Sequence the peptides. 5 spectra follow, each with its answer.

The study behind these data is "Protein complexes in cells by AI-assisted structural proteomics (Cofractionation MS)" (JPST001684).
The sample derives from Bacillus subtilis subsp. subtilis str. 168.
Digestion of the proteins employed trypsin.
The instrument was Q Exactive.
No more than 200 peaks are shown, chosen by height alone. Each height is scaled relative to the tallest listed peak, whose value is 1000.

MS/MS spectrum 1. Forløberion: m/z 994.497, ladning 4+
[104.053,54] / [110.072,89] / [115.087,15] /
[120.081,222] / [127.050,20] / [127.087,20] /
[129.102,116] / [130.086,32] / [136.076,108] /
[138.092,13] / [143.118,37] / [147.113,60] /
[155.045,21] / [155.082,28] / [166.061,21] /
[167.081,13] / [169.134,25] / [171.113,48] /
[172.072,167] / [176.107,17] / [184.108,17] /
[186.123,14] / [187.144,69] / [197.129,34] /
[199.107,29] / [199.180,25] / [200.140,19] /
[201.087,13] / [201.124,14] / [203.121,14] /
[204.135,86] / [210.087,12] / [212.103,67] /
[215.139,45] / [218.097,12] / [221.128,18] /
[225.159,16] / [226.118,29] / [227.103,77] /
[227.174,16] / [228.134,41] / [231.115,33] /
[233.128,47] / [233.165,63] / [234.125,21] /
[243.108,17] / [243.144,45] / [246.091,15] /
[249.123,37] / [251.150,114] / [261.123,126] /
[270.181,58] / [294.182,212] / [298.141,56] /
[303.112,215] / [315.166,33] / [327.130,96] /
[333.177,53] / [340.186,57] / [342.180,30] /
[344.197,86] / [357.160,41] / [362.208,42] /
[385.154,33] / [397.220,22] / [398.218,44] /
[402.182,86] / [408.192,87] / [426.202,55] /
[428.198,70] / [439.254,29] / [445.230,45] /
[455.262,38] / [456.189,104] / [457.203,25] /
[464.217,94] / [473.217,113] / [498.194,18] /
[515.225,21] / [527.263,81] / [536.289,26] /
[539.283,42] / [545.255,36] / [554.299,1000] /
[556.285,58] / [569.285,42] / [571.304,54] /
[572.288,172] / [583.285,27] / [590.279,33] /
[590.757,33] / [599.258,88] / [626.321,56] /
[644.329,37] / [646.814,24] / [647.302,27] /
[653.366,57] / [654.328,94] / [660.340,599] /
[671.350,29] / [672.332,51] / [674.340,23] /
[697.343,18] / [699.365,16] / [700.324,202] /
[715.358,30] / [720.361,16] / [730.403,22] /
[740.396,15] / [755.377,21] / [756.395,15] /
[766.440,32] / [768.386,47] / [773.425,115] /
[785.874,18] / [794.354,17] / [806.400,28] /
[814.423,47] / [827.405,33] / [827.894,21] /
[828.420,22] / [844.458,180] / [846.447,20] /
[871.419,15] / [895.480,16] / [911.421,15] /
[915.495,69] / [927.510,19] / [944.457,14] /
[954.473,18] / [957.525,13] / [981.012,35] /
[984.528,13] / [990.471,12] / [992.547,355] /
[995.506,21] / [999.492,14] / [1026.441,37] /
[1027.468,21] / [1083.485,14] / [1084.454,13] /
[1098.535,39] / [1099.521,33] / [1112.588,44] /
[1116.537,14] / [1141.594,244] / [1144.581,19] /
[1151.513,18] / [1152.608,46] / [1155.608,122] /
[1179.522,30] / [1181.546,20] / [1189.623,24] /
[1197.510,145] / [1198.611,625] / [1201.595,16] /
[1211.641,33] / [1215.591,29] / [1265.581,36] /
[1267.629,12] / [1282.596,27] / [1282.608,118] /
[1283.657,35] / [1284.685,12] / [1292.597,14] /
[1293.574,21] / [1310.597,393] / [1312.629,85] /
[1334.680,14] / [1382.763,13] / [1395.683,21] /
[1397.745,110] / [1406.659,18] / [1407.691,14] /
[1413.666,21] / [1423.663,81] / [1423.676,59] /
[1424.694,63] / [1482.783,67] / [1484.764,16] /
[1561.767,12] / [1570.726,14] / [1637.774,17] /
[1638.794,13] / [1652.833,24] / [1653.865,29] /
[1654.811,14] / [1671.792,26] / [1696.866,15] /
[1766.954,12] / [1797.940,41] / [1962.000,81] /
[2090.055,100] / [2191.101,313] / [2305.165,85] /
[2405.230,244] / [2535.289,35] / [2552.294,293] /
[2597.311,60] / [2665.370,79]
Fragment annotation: 104.05 [M immonium]; 110.07 [H immonium]; 120.08 [F immonium]; 129.10 [y1-H2O]; 130.09 [y1-NH3]; 136.08 [Y immonium]; 143.12 [int(GL-CO)]; 147.11 [y1]; 169.13 [int(VP-CO)]; 171.11 [int(GL)]; 172.07 [int(GN)]; 184.11 [int(PN-CO)]; 187.14 [int(TI-CO)]; 197.13 [int(VP)]; 199.11 [int(PE-CO)]; 199.18 [int(LL-CO)]; 200.14 [int(IN-CO)]; 212.10 [int(PN)]; 215.14 [int(TI)]; 218.10 [int(NM-CO)]; 221.13 [int(FT-CO)]; 227.10 [int(PE)]; 227.17 [int(LL)]; 228.13 [int(IN)]; 231.12 [int(FT-H2O)]; 233.13 [int(YP-CO)]; 243.14 [int(NK)]; 246.09 [int(NM)]; 249.12 [int(FT)]; 251.15 [b2]; 261.12 [int(YP)]; 294.18 [y2]; 303.11 [int(GNM)]; 327.13 [int(PND)]; 340.19 [int(PEL)]; 344.20 [int(LFT-H2O)]; 362.21 [int(LFT)]; 398.22 [b3]; 408.19 [int(PYF)]; 439.25 [int(PELV)]; 445.23 [int(TITE)]; 498.19 [int(PNDGGG)]; 536.29 [y4-H2O]; 554.30 [y4]; 569.29 [b5]; 599.26 [b12++]; 653.37 [y5]; 672.33 [a6]; 700.32 [b6]; 785.87 [b15++]; 827.41 [b16-H2O++]; 827.89 [b16-NH3++]; 911.42 [b8]; 981.01 [y16++]; 992.55 [y8]; 1026.44 [b9]; 1155.61 [y9]; 1197.51 [b12]; 1282.60 [a13]; 1292.60 [b13-H2O]; 1293.57 [b13-NH3]; 1310.60 [b13]; 1395.68 [a14]; 1397.75 [y11]; 1406.66 [b14-NH3]; 1423.68 [b14]; 1671.79 [b16]; 1797.94 [y15]; 2090.06 [y17]; 2191.10 [y18]; 2405.23 [y20]; 2535.29 [y21-NH3]; 2552.29 [y21]; 2665.37 [y22]
Candidate: LHFGNMPNDGGGLLFTITEYTDAINKYPELVPYFK
ID confidence: high
Cleavages seen: 22 of 34
Precursor neutral mass: 3973.959 Da

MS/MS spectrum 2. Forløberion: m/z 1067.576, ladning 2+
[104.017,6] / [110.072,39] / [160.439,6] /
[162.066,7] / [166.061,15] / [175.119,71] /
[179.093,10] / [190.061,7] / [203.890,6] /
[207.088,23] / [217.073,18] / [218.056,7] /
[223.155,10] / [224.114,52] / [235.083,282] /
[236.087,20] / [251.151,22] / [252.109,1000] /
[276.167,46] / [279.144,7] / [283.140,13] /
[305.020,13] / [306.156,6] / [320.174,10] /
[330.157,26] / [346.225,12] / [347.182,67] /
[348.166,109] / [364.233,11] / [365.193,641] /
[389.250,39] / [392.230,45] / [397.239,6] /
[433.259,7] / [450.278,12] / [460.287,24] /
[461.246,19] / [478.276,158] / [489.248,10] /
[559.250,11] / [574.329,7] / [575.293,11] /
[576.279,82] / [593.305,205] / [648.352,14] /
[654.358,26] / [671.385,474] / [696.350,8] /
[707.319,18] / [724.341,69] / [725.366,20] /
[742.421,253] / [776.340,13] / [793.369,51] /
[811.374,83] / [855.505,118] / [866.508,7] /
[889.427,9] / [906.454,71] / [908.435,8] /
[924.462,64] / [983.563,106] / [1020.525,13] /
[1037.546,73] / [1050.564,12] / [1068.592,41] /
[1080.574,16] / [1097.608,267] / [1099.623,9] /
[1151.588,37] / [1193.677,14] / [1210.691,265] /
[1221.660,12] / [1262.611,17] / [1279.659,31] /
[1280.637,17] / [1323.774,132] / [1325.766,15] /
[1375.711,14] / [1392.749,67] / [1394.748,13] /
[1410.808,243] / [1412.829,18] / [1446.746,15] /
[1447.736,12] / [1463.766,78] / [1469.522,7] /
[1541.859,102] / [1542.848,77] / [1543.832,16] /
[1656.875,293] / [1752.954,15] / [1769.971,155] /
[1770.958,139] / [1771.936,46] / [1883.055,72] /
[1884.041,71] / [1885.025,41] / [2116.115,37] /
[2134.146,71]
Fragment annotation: 110.07 [H immonium]; 175.12 [y1]; 223.16 [int(HL-CO)]; 224.11 [a2]; 235.08 [b2-NH3]; 236.09 [b2-NH3 isotope]; 251.15 [int(HL)]; 252.11 [b2]; 276.17 [y2]; 283.14 [int(APN)]; 347.18 [b3-H2O]; 348.17 [b3-NH3]; 364.23 [int(HLL)]; 365.19 [b3]; 389.25 [y3]; 460.29 [y4]; 461.25 [b4-NH3]; 478.28 [b4]; 574.33 [y5]; 575.29 [b5-H2O]; 576.28 [b5-NH3]; 593.31 [b5]; 654.36 [y6-NH3]; 671.39 [y6]; 696.35 [a6]; 707.32 [b6-NH3]; 724.34 [b6]; 742.42 [y7]; 793.37 [b7-H2O]; 811.37 [b7]; 855.51 [y8]; 906.45 [b8-H2O]; 924.46 [b8]; 983.56 [y9]; 1020.53 [b9-NH3]; 1037.55 [b9]; 1080.57 [y10-NH3]; 1097.61 [y10]; 1151.59 [b10]; 1210.69 [y11]; 1262.61 [b11-NH3]; 1279.66 [b11]; 1323.77 [y12]; 1375.71 [b12-NH3]; 1410.81 [y13]; 1446.75 [b13-NH3]; 1463.77 [b13]; 1541.86 [y14]; 1656.88 [y15]; 1769.97 [y16]; 1883.06 [y17]; 2134.15 [p]
Candidate: NHLLDMSLLNQLAPNALTR
ID confidence: high
Cleavages seen: 17 of 18
Precursor neutral mass: 2133.137 Da

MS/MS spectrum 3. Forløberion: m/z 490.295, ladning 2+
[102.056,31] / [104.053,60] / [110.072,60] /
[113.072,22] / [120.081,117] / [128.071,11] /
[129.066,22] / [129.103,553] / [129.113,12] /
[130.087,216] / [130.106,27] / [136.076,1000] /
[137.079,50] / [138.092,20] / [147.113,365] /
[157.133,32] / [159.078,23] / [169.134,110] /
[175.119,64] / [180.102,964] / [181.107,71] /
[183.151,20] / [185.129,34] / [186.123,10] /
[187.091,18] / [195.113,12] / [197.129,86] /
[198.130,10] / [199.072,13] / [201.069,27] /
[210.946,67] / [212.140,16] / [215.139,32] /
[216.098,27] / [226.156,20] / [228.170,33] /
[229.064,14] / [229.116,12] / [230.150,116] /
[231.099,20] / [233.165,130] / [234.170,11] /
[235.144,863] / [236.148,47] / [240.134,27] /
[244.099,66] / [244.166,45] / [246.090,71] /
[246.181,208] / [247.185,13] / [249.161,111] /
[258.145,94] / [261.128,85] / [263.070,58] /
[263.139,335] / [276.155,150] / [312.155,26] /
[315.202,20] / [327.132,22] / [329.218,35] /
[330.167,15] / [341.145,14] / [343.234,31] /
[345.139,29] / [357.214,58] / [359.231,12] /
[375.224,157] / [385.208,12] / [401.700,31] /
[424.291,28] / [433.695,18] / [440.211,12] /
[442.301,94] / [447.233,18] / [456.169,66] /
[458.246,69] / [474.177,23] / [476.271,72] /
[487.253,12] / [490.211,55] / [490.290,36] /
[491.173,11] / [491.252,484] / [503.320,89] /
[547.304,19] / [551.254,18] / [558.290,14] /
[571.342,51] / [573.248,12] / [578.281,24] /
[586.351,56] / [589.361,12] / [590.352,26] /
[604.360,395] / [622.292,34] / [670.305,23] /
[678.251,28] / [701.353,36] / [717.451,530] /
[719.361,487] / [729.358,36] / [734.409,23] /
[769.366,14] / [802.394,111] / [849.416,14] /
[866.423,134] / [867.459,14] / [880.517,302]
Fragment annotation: 102.06 [E immonium]; 129.10 [y1-H2O]; 130.09 [y1-NH3]; 130.11 [y1-H2O isotope]; 136.08 [Y immonium]; 137.08 [Y immonium isotope]; 147.11 [y1]; 197.13 [int(IT-H2O)]; 212.14 [int(TK-H2O)]; 215.14 [int(IT)]; 228.17 [int(KV)]; 230.15 [int(TK)]; 235.14 [a2]; 236.15 [a2 isotope]; 258.15 [y2-H2O]; 263.14 [b2]; 276.16 [y2]; 329.22 [int(TKV)]; 343.23 [int(ITK)]; 357.21 [y3-H2O]; 359.23 [y6++]; 375.22 [y3]; 442.30 [int(ITKV)]; 503.32 [y4]; 586.35 [y5-H2O]; 604.36 [y5]; 717.45 [y6]; 880.52 [y7]
Candidate: VYITKVEK
ID confidence: high
Cleavages seen: 7 of 7
Precursor neutral mass: 978.575 Da

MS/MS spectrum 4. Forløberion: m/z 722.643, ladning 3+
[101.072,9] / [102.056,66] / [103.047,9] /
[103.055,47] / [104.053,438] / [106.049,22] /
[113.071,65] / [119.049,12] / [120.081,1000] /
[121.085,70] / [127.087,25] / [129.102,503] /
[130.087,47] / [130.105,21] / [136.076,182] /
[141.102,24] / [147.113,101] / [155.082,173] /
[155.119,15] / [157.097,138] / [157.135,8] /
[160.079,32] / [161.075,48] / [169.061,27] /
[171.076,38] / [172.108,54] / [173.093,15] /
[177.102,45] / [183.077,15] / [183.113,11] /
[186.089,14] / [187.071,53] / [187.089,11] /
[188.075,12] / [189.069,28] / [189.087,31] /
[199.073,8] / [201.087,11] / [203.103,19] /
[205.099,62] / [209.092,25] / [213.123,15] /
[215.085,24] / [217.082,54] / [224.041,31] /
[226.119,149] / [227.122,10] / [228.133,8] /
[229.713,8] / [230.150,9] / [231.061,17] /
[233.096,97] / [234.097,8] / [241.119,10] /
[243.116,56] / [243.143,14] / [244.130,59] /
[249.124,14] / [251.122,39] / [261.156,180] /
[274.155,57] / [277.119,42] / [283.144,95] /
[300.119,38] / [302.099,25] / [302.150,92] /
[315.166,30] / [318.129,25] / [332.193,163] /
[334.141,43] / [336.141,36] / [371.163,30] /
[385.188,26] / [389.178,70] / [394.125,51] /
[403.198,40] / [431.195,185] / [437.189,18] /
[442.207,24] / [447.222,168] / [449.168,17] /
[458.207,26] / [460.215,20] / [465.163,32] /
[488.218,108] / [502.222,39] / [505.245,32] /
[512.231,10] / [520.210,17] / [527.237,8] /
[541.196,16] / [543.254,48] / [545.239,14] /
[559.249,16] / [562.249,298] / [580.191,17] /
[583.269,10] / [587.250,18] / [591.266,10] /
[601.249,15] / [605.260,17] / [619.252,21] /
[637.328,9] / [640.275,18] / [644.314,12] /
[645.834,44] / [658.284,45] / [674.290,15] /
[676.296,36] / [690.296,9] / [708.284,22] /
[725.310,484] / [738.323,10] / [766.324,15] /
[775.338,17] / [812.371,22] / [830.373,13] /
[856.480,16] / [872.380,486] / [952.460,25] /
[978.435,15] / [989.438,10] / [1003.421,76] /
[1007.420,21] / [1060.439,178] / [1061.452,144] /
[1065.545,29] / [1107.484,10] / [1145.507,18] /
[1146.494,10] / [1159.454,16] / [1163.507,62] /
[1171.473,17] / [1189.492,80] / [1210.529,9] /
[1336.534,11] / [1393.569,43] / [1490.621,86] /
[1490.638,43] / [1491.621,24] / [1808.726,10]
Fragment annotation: 102.06 [E immonium]; 104.05 [M immonium]; 120.08 [F immonium]; 121.09 [F immonium isotope]; 127.09 [int(PG-CO)]; 129.10 [a2]; 130.09 [y1-NH3]; 130.11 [a2 isotope]; 136.08 [Y immonium]; 147.11 [y1]; 155.08 [int(PG)]; 157.10 [b2]; 161.08 [int(GM-CO)]; 169.06 [int(EG-H2O)]; 171.08 [int(TS-H2O)]; 173.09 [int(EA-CO)]; 177.10 [int(GF-CO)]; 183.08 [int(EA-H2O)]; 186.09 [int(AN)]; 187.07 [int(EG)]; 188.08 [int(EG) isotope]; 189.07 [int(GM)]; 189.09 [int(TS)]; 199.07 [int(SE-H2O)]; 201.09 [int(EA)]; 205.10 [int(GF)]; 215.09 [int(MT-H2O)]; 217.08 [int(SE)]; 226.12 [int(APG)]; 227.12 [int(APG) isotope]; 231.06 [int(DD)]; 233.10 [int(MT)]; 234.10 [int(MT) isotope]; 244.13 [y2-NH3]; 249.12 [int(FE-CO)]; 261.16 [y2]; 277.12 [int(FE)]; 300.12 [int(TSE-H2O)]; 302.10 [int(DDA)]; 302.15 [int(PGF)]; 315.17 [y3-NH3]; 318.13 [int(TSE)]; 332.19 [y3]; 334.14 [int(GFE)]; 336.14 [int(GMF)]; 394.13 [int(YDD)]; 431.20 [int(PGFE)]; 447.22 [y4]; 449.17 [int(MTSE)]; 458.21 [b5-H2O]; 465.16 [int(YDDA)]; 488.22 [int(PGFEG)]; 502.22 [y8++]; 541.20 [int(FYDD)]; 562.25 [y5]; 587.25 [b6-H2O]; 605.26 [b6]; 619.25 [int(PGFEGM)]; 658.28 [b7-H2O]; 676.30 [b7]; 708.28 [y6-NH3]; 725.31 [y6]; 812.37 [b9-H2O]; 830.37 [b9]; 872.38 [y7]; 1003.42 [y8]; 1060.44 [y9]; 1145.51 [b12-H2O]; 1163.51 [b12]; 1171.47 [y10-H2O]; 1189.49 [y10]; 1336.53 [y11]; 1393.57 [y12]; 1490.62 [y13]; 1491.62 [y13 isotope]
Candidate: GVMTSEAPGFEGMFYDDANK
ID confidence: high
Cleavages seen: 15 of 19
Precursor neutral mass: 2164.907 Da

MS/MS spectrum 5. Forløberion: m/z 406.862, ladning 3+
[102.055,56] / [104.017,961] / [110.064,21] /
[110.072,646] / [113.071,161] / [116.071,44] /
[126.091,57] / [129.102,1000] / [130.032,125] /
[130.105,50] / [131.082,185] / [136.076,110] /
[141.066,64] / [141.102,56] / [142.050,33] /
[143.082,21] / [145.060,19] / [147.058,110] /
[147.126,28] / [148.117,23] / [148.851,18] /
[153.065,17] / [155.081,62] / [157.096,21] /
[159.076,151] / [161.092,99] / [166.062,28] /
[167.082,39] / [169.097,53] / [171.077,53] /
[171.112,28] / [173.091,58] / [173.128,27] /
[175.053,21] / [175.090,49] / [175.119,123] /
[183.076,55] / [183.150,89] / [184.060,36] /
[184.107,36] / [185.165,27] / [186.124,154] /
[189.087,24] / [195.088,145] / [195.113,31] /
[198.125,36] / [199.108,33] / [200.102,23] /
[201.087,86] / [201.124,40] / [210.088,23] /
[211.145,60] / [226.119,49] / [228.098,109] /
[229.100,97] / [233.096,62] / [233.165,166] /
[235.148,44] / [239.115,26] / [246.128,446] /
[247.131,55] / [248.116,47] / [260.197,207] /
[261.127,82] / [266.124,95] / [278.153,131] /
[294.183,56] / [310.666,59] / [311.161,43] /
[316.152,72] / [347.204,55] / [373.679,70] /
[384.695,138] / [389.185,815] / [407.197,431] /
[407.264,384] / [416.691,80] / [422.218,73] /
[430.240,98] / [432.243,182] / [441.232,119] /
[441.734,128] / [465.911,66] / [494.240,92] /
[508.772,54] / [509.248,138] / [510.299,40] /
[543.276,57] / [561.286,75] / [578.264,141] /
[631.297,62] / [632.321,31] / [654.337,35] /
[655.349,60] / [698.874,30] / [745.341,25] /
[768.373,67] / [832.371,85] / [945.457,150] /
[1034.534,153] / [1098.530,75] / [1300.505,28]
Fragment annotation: 110.07 [H immonium]; 147.06 [a1]; 175.12 [y1]; 246.13 [a2]; 247.13 [a2 isotope]; 316.15 [y5++]; 347.20 [y3]; 416.69 [y7++]; 430.24 [y4-CH4SO]; 494.24 [y4]; 631.30 [y5]; 745.34 [y6]; 768.37 [y7-CH4SO]; 832.37 [y7]; 945.46 [y8]
Candidate: C[+71.0371]VLSNHM[+15.9949]TAR
ID confidence: fairly high
Precursor neutral mass: 1217.564 Da